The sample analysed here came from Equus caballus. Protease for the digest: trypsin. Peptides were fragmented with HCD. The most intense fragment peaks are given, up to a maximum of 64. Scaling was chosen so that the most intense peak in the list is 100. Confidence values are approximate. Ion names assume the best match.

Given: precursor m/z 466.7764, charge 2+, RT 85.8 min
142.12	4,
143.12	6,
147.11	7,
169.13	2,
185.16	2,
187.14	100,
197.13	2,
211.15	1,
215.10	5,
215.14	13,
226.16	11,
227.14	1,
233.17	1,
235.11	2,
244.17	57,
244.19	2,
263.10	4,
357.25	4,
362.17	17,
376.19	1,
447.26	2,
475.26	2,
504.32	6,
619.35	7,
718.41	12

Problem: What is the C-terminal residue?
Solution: It is lysine (K).

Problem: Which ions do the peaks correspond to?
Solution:
147.11,y1
244.17,y2
357.25,y3
504.32,y4
619.35,y5
718.41,y6
215.14,b2
226.16,y2-H2O
227.14,y2-NH3
197.13,b2-H2O
187.14,a2
211.15,int(LP)
215.10,int(VD)
235.11,int(DF-CO)
263.10,int(DF)
362.17,int(VDF)
376.19,int(DFL)
475.26,int(LVDF)

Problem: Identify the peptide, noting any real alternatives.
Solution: TLVDFLPK
Assignment confidence: very high, 99%
Could also be: none close

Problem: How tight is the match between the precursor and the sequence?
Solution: The m/z calculates to 466.7762, so the error is +0.4 ppm.

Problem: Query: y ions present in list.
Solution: y1, y2, y3, y4, y5 and y6.

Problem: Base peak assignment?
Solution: Peak m/z 187.14 -> a2: the first 2 residues (TL), charge 1+, minus CO.

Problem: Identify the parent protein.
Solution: Uteroglobin (SCGB1A1, Q8MKG2), residues 64 to 71; the same sequence is also encoded elsewhere (other genes: 6).